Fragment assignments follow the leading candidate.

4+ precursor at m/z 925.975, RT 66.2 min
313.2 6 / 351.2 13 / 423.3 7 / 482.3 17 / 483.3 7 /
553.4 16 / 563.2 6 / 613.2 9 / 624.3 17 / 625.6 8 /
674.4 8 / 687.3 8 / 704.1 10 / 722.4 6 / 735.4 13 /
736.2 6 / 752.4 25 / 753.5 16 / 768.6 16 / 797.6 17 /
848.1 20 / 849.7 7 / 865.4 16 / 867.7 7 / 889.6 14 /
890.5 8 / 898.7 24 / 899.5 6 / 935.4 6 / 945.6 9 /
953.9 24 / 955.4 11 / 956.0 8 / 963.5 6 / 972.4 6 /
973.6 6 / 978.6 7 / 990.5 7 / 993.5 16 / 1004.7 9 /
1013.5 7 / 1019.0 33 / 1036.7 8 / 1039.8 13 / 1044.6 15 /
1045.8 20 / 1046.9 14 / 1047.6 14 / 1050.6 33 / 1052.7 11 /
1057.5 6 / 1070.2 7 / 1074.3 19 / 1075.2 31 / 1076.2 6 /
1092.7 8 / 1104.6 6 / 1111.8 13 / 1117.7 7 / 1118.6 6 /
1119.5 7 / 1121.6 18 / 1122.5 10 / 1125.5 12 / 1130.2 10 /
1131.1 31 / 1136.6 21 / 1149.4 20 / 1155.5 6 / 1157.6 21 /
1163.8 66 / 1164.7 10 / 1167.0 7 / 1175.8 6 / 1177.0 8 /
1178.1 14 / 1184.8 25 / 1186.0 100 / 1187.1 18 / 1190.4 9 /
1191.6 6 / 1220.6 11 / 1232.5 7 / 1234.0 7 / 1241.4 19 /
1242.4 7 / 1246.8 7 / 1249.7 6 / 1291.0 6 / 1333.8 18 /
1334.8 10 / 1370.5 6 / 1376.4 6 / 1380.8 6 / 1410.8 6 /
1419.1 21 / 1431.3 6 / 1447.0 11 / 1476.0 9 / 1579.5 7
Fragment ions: 351.2 y_3, 482.3 y_4, 553.4 y_5, 624.3 y_6, 752.4 y_7, 865.4 y_8, 993.5 y_9, 1249.7 y_11, 797.6 y_15++, 848.1 y_16++, 898.7 y_17++, 955.4 y_18++, 1019.0 y_19++, 1149.4 y_21++, 1184.8 y_22++, 1241.4 y_23++, 313.2 b_3, 963.5 b_9, 1220.6 b_12, 1333.8 b_13, 1111.8 b_22++, 735.4 y_7-NH3, 889.6 y_17-H2O++, 1074.3 b_21-H2O++, 1121.6 y_10 or b_11, 1419.1 y_27++ or b_27++, 483.3 y_4 isotope, 736.2 y_7-NH3 isotope, 753.5 y_7 isotope, 1334.8 b_13 isotope
Suggested sequence: NVVFSPYGVASVLAM(ox)LQLTTGGETQQQIQAAMGFK [confident, 99%]
Mods: oxidation on M15 | Formula: C164H262N42O51S2 | Calculated mass: 3699.8641 Da | Explained intensity: 36% | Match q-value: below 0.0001 | Taxon: Homo sapiens | Precursor neutral mass: 3699.871 Da | Order taken from the database: N1-V3, F4-V9, A10-V12, M15-L16, E23-T24, G33-K35

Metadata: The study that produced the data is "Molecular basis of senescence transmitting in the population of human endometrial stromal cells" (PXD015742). Taxonomy: Homo sapiens. Sample conditions: strain: endometrial stromal cells from menstrual blood; material: conditioned medium (secretome); treatment: sublethal H2O2 oxidative stress (senescent); time: 7 days after oxidative stress; medium: serum-free DMEM/F12, 16 h conditioning. The sample was digested using trypsin. Acquired on LTQ Orbitrap Velos. The fragment scans are low resolution (about ±0.5 m/z).